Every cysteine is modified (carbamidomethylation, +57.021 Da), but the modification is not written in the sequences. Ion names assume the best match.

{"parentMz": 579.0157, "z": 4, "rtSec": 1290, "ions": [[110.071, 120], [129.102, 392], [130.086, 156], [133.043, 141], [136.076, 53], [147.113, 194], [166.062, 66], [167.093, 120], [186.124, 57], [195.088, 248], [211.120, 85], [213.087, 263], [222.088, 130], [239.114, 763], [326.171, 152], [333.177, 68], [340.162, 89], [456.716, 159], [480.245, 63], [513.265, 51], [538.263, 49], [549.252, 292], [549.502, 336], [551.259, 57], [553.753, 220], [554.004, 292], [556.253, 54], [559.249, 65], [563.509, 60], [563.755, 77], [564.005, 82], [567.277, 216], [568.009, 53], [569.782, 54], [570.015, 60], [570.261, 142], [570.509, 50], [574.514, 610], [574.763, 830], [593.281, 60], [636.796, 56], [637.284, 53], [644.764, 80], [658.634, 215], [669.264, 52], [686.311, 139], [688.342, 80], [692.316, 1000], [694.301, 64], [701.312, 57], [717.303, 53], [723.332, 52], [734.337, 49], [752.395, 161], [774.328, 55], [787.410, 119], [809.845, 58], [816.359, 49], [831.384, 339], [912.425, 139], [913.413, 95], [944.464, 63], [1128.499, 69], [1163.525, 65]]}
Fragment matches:
y1: 147.113
y3: 333.177
y3(2+): 167.093
y4: 480.245
y5: 567.277
y7: 752.395
y8: 912.425
y8(2+): 456.716
y10: 1128.499
y11(2+): 644.764
y12(2+): 694.301
y14(2+): 816.359
y17(3+): 658.634
y18(3+): 692.316
y19(4+): 553.753
b2: 239.114
b3: 340.162
b9(2+): 513.265
b10(2+): 593.281
b11(2+): 636.796
b12(2+): 701.312
b14(2+): 809.845
y1-18: 129.102
y1-17: 130.086
a2: 211.120
parent-18(4+): 574.514
parent-17(4+): 574.763
internal GK: 186.124
Imm-H: 110.071
Imm-C(cam): 133.043
y19(4+) 13C: 554.004
First choice: THTGERPFVCSECGKSFGEK (very high)
Modifications: only the fixed ones; Error: +1.0 ppm; Intensity explained: 65%; Bonds covered: 15 of 19; Stretches of unproven order: G4-R6, P7-F8, G18-E19

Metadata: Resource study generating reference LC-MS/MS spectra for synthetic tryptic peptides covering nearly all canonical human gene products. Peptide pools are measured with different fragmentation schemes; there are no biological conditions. Experimental condition: run type: standard. Fragmentation = HCD. Origin: chemical peptide synthesis.